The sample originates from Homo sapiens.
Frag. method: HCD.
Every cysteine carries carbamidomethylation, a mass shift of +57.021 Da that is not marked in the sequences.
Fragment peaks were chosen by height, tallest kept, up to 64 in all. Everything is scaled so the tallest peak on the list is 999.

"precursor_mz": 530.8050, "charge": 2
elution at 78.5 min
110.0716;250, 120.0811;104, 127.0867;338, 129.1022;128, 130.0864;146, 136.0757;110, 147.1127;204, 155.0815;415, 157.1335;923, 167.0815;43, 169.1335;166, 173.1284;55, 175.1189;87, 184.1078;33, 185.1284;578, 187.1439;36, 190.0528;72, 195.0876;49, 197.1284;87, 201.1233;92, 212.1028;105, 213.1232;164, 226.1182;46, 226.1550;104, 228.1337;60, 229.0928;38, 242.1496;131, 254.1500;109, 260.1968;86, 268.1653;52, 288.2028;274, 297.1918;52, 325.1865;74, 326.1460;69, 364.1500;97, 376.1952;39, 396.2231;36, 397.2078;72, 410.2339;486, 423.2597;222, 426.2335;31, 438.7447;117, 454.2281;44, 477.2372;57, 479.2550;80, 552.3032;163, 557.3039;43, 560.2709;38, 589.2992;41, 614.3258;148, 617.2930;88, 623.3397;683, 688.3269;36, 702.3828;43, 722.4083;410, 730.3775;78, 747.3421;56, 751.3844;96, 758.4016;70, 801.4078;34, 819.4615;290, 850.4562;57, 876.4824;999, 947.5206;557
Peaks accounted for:
y1 +K 147.1127
y2 +L 260.1968
y3 +Y 423.2597
y4 +E 552.3032
y5 +A 623.3397
y6 +V 722.4083
y7 +P 819.4615
y7 2+ 410.2339
y8 +G 876.4824
y8 2+ 438.7447
y9 +A 947.5206
b2 +LA 185.1284
b3 +G 242.1496
b8 801.4078
y1-H2O 129.1022
y1-NH3 130.0864
a2 157.1335
internal GP-CO 127.0867
internal GP 155.0815
internal PV-CO 169.1335
internal PV 197.1284
internal AGP 226.1182
internal GPV 254.1500
internal PVA 268.1653
internal AGPV 325.1865
internal AEY 364.1500
internal PVAE 397.2078
internal AEYL 477.2372
internal PVAEY 560.2709
imm(Y) 136.0757
Ranked matches:
  LAGPVAEYLK (99%)
Molecular formula: C50H81N11O14
Calculated mass: 1059.5964 Da
Bonds covered: 9 of 9
Protein match: Adenylyl cyclase-associated protein 1 (CAP1, Q01518)
Protein positions: 51-60
Protein's organism: Homo sapiens
Neutral mass: 1059.595 Da